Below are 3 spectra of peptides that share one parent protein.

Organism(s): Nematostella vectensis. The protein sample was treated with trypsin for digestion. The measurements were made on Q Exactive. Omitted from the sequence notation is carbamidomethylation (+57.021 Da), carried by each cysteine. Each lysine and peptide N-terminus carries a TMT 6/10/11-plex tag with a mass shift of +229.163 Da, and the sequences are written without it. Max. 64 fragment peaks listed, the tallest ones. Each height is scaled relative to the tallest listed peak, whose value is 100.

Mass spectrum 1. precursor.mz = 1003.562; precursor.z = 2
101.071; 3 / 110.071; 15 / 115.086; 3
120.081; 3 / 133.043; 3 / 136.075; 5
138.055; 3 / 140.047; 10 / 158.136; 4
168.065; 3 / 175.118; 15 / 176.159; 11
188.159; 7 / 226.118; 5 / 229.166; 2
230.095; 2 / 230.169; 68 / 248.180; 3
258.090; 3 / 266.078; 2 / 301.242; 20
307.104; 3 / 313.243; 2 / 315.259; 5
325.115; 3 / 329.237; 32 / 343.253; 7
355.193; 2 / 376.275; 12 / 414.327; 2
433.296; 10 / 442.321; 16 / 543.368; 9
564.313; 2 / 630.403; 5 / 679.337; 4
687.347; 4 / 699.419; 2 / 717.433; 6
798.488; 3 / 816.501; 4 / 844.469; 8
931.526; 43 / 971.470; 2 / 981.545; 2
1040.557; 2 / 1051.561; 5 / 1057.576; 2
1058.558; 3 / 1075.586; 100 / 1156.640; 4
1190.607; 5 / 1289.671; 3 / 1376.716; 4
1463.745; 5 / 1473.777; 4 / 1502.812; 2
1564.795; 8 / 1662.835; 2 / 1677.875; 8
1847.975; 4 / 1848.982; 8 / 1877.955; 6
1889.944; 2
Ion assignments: {"175.12": "y1+ +R", "1075.59": "y9+", "1190.61": "y10+ +D", "1289.67": "y11+ +V", "1376.72": "y12+ +S", "1463.75": "y13+ +S", "1564.80": "y14+ +T", "1677.88": "y15+ +L", "329.24": "b1+ +V", "442.32": "b2+ +L", "543.37": "b3+ +T", "630.40": "b4+ +S", "717.43": "b5+ +S", "816.50": "b6+ +V", "931.53": "b7+ +D", "1156.64": "b9+ +PQ", "1057.58": "y9-H2O+", "1058.56": "y9-NH3+", "699.42": "b5-H2O+", "798.49": "b6-H2O+", "301.24": "a1+", "414.33": "a2+", "226.12": "int(PQ)", "101.07": "immonium Q", "136.08": "immonium Y", "230.17": "whole tag"}
First choice: VLTSSVDPQISAQYLR 0.99

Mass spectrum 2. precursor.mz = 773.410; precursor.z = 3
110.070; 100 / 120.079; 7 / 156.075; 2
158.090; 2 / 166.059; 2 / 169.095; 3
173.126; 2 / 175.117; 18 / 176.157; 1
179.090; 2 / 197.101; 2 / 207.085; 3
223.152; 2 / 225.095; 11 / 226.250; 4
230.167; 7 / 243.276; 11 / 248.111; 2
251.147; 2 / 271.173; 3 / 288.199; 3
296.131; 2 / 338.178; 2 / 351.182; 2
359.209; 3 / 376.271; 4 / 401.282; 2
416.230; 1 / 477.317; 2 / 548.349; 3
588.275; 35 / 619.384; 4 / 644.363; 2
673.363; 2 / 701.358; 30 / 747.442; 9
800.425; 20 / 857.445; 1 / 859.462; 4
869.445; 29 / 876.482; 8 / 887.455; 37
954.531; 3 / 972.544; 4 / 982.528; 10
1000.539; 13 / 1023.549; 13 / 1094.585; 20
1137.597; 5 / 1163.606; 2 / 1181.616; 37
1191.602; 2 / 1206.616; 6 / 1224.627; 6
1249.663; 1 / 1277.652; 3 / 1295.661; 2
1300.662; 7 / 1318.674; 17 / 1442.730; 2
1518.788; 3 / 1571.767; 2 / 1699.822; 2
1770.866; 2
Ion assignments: {"175.12": "y1+ +R", "288.20": "y2+ +L", "401.28": "y3+ +L", "548.35": "y4+ +F", "619.38": "y5+ +A", "747.44": "y6+ +Q", "876.48": "y7+ +E", "1023.55": "y8+ +F", "1094.59": "y9+ +A", "1181.62": "y10+ +S", "1318.67": "y11+ +H", "1518.79": "y13+ +SI", "359.21": "b1+ +E", "416.23": "b2+ +G", "588.28": "b4+ +GD", "701.36": "b5+ +L", "800.43": "b6+ +V", "887.46": "b7+ +S", "1000.54": "b8+ +I", "1137.60": "b9+ +H", "1224.63": "b10+ +S", "1295.66": "b11+ +A", "1442.73": "b12+ +F", "1571.77": "b13+ +E", "1699.82": "b14+ +Q", "1770.87": "b15+ +A", "158.09": "y1-NH3+", "271.17": "y2-NH3+", "859.46": "y7-NH3+", "1163.61": "y10-H2O+", "1300.66": "y11-H2O+", "869.45": "b7-H2O+", "982.53": "b8-H2O+", "1206.62": "b10-H2O+", "1277.65": "b11-H2O+", "673.36": "a5+", "972.54": "a8+", "197.10": "int(HS-CO)", "207.09": "int(HS-H2O)", "223.15": "int(IH-CO)", "225.10": "int(HS)", "251.15": "int(IH)", "296.13": "int(HSA)", "338.18": "int(SIH)", "110.07": "immonium H", "120.08": "immonium F", "230.17": "whole tag"}
First choice: EGGDLVSIHSAFEQAFLLR 0.99

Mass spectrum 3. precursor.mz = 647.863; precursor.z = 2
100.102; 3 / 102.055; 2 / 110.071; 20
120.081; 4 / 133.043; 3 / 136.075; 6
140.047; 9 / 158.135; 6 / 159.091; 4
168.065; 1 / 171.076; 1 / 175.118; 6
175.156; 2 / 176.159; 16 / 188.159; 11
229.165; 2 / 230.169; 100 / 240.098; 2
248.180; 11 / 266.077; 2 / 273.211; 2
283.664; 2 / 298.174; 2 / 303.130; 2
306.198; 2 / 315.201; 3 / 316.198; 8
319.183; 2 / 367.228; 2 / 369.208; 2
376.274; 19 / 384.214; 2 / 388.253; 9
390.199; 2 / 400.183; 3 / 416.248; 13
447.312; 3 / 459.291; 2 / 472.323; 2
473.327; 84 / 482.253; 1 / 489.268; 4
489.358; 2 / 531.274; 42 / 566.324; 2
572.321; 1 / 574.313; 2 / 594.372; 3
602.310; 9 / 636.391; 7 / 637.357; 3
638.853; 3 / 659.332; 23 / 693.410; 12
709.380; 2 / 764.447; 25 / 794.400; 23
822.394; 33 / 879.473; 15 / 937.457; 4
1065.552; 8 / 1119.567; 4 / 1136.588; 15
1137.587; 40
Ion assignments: {"376.27": "y1+ +K", "473.33": "y2+ +P", "636.39": "y3+ +Y", "693.41": "y4+ +G", "764.45": "y5+ +A", "879.47": "y6+ +D", "416.25": "b1+ +W", "531.27": "b2+ +D", "602.31": "b3+ +A", "659.33": "b4+ +G", "822.39": "b5+ +Y", "388.25": "a1+", "574.31": "a3+", "794.40": "a5+", "638.85": "p-H2O++", "136.08": "immonium Y", "159.09": "immonium W", "230.17": "whole tag"}
First choice: WDAGYPK 0.99

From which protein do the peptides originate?
Macrophage mannose receptor 1-like (NEMVEDRAFT_v1g196785, A7RGD7).